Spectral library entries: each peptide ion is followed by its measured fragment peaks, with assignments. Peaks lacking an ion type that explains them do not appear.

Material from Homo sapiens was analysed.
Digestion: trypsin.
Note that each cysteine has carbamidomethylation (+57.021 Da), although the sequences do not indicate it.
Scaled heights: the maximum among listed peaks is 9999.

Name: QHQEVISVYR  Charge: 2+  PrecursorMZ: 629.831
* 377.156;3481 b3-NH3
* 505.212;480 b4-H2O
* 506.201;2876 b4-NH3
* 507.247;379 y4-NH3
* 524.291;606 y4
* 565.803;1793 y9++
* 605.263;937 b5-NH3
* 620.824;8593 precursor-H2O++
* 621.323;9999 precursor-NH3++
* 637.367;3349 y5
* 736.439;1644 y6
* 822.409;359 b7
* 865.481;2868 y7
* 975.529;381 y8-H2O
* 993.531;3420 y8
Certainty: high, 99%